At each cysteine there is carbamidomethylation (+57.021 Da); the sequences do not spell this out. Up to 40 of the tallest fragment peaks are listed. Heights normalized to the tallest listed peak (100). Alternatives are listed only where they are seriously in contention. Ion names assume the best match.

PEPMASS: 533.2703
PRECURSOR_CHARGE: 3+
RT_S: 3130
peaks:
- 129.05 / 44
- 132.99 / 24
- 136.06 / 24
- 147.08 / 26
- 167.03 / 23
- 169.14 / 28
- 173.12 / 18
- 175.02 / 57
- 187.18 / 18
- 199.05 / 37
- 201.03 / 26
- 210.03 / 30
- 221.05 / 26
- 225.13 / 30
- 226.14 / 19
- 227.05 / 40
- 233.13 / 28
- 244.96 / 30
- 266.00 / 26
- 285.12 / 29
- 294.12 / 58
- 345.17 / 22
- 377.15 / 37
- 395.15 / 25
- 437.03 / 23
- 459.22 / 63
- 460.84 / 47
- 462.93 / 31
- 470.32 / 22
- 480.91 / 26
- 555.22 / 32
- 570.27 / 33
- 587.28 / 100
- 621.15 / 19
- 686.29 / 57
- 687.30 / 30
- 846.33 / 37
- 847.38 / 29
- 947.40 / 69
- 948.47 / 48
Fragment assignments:
* 175.02 = y1
* 345.17 = y3
* 173.12 = y3(2+)
* 459.22 = y4
* 587.28 = y5
* 294.12 = y5(2+)
* 686.29 = y6
* 846.33 = y7
* 947.40 = y8
* 621.15 = y11(2+)
* 244.96 = b2
* 377.15 = b7(2+)
* 570.27 = b10(2+)
* 437.03 = b4-H2O
* 687.30 = y6+i
* 948.47 = y8+i
Peptide call: EDIPPVTCVQNGLR
Confidence: 99%
Mods: only the fixed ones
Elemental formula: C67H112N20O23S
Calculated monoisotopic mass: 1596.7930 Da
Error: -2.5 ppm
Backbone bonds with an ion: 9 of 13
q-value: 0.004
Measured neutral mass: 1596.789 Da
Specificity: one end was not made by the enzyme
Order not fixed by the main ion series: E1-D2, P4-V6, G12-L13

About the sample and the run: Cleavage enzyme: trypsin. Which fragmentation method? HCD. Expect fragment mass errors of up to 0.5 m/z.